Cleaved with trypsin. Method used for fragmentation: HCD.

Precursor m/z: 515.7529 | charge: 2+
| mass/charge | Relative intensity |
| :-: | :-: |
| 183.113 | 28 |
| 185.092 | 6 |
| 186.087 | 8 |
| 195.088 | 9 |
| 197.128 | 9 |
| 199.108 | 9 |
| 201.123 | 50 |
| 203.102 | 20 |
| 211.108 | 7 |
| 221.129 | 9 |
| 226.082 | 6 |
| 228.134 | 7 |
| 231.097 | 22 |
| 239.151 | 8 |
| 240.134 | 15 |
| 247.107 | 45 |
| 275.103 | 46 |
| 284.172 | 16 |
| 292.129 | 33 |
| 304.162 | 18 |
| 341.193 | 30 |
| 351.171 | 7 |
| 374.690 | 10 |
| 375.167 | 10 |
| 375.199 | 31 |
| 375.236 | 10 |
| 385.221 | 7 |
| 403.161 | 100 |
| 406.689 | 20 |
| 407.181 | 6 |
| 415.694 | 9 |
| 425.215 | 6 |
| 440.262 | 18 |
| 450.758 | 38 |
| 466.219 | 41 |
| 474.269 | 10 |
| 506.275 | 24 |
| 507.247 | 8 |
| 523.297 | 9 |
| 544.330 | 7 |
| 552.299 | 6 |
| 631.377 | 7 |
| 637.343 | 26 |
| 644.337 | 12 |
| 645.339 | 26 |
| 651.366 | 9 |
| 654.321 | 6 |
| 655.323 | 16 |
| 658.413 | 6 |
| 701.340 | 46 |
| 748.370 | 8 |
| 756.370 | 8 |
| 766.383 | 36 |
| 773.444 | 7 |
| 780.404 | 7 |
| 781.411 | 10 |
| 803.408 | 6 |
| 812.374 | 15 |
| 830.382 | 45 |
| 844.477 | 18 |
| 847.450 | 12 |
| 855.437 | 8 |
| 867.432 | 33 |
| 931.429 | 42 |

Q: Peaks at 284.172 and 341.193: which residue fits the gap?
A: They sit 57.021 apart, and that matches glycine (G) (residue mass 57.021).

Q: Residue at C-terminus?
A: Lysine, K.

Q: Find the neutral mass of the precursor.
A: M = (m/z − 1.00728) × 2 = 1029.491 Da.

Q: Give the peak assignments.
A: y2 +HK = 284.172 | y3 +G = 341.193 | y4 +V = 440.262 | y6 +NM[Oxidation] = 701.340 | y6^2 = 351.171 | y7 +E = 830.382 | y7^2 = 415.694 | y8 +T = 931.429 | y8^2 = 466.219 | b2 +VT = 201.123 | y5-CH4SO = 523.297 | y6-CH4SO = 637.343 | y7-CH4SO = 766.383 | y7-H2O = 812.374 | y7-H2O^2 = 406.689 | y7-NH3^2 = 407.181 | y8-CH4SO = 867.432 | b2-H2O = 183.113

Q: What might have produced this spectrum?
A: VTENM[Oxidation]VGHK
Conf.: very strong, 99%

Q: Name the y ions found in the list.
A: y2, y3, y4, y6, y7 and y8.

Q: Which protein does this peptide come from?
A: Small ribosomal subunit protein uS19 (rpsS, Q8KAH6), residues 62 to 70.

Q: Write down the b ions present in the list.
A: b2.

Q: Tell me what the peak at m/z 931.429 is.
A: The identity of the m/z 931.429 peak is y8: the last 8 residues (TENMVGHK), charge 1+.